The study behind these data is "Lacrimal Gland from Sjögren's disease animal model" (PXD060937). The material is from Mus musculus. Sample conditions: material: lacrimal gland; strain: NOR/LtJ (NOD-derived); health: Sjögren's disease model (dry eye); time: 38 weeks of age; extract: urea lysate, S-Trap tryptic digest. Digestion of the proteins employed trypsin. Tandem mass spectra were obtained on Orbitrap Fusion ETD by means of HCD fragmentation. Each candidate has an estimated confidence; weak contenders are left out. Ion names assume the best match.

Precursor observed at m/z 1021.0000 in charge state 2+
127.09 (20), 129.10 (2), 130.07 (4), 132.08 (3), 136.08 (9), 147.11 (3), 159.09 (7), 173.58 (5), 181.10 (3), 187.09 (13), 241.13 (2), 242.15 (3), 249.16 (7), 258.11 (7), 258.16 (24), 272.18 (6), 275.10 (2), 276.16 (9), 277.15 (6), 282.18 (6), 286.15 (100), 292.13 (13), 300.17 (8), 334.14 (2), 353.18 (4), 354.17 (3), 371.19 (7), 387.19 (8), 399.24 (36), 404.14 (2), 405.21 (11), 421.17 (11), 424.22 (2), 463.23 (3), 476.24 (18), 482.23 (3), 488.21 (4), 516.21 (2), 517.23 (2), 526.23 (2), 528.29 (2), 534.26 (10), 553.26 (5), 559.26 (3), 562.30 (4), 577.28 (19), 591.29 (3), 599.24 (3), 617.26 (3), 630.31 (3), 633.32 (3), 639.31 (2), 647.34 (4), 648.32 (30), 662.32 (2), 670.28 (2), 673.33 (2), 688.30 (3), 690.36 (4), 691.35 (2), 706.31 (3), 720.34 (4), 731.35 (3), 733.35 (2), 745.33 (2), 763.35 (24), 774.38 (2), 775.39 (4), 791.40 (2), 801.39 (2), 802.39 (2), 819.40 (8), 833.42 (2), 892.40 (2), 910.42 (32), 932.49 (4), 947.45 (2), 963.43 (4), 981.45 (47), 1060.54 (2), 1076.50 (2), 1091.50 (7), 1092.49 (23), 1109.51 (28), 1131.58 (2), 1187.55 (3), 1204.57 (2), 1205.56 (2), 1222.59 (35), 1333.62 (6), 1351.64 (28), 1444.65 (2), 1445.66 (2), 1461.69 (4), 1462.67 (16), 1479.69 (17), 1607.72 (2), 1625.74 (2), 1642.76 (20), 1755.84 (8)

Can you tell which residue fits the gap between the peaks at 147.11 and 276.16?
The step is 129.05; glutamate (E) has residue mass 129.04 and matches it.

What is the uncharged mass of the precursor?
Result 2039.985 Da; calc: (m/z − 1.00728) × 2.

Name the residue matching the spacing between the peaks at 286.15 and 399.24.
Observed 113.09, residue mass 113.08, matched to leucine or isoleucine (L/I).

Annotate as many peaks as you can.
286.15	b2+
981.45	y9+
399.24	b3+
1222.59	y11+
910.42	y8+
648.32	y6+
1109.51	y10+
1351.64	y12+
258.16	a2+
763.35	y7+
1092.49	y10-NH3+
1642.76	y14+
577.28	y5+
476.24	y4+
1479.69	y13+
1462.67	y13-NH3+
292.13	internal YQ
421.17	internal YQE
534.26	internal LYQE
136.08	Imm-Y
276.16	y2+
300.17	internal WL
387.19	y3-H2O+
819.40	b6+
1755.84	y15+
371.19	internal QEL
159.09	Imm-W
1091.50	y10-H2O+
258.11	internal QE
249.16	internal LY-CO
1333.62	y12-H2O+
272.18	internal WL-CO
277.15	internal LY
562.30	b4+
690.36	b5+
1461.69	y13-H2O+
353.18	internal QEL-H2O
932.49	b7+
963.43	y9-H2O+
463.23	internal WLY
147.11	y1+
731.35	y13-H2O++
482.23	y9-H2O++
242.15	internal LQ
591.29	internal WLYQ
630.31	y6-H2O+
334.14	internal AFD
1625.74	y14-NH3+
129.10	y1-H2O+
1205.56	y11-NH3+
791.40	a6+
892.40	y8-H2O+
801.39	b6-H2O+
745.33	y7-H2O+
1131.58	b9+
1204.57	y11-H2O+
673.33	b5-NH3+
1060.54	b8+

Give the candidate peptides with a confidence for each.
VWLYQELQAFDATAEEK
Estimated probability: 99%

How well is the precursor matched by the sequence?
Compared with the calculated m/z (1020.9993), the error amounts to +0.7 ppm.

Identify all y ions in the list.
y1, y2, y4, y5, y6, y7, y8, y9, y10, y11, y12, y13, y14 and y15.

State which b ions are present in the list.
b2, b3, b4, b5, b6, b7, b8 and b9.